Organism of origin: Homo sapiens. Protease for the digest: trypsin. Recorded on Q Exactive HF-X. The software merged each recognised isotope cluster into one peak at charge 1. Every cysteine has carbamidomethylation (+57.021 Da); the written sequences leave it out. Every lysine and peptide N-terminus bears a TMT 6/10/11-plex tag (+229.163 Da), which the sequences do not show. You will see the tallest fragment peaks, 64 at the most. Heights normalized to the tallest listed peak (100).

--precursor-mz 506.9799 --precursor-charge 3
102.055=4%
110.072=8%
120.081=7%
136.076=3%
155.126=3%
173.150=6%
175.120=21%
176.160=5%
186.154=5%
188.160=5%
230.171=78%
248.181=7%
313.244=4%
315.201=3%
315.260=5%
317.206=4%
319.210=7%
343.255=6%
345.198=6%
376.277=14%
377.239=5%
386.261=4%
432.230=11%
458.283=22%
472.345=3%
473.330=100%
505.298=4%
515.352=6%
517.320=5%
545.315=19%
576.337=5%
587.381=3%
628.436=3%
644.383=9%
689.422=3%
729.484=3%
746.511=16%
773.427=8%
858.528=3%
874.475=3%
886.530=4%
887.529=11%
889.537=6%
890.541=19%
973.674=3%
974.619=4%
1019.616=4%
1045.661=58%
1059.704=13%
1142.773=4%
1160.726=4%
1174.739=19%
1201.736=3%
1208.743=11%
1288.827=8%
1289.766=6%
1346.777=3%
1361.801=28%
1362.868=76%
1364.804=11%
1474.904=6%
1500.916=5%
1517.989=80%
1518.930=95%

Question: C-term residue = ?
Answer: Arginine (R)

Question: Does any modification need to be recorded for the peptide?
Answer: No reportable modification.

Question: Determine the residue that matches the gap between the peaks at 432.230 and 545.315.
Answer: A residue mass of 113.084, that of leucine or isoleucine (L/I), matches the observed gap of 113.085.

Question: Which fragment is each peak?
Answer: 175.120 is y1+ +R, 746.511 is y4+ +TLK, 974.619 is y6+ +VE, 1174.739 is y8+ +SI, 345.198 is b1+ +D, 432.230 is b2+ +S, 545.315 is b3+ +I, 644.383 is b4+ +V, 773.427 is b5+ +E, 874.475 is b6+ +T, 515.352 is y2-NH3+, 628.436 is y3-NH3+, 729.484 is y4-NH3+, 858.528 is y5-NH3+, 317.206 is a1+, 517.320 is a3+, 1518.930 is precursor+, 102.055 is immonium E, 230.171 is whole tag

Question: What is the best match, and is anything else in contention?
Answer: DSIVETLKR
Confidence: firm, 99%

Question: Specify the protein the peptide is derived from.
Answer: ATP-dependent RNA helicase DHX29 (DHX29, Q7Z478), residues 579 to 587.

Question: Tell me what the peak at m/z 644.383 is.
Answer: The peak at m/z 644.383 comes from b4+, that is, the first 4 residues (DSIV), charge 1+.

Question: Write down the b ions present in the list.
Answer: b1, b2, b3, b4, b5 and b6.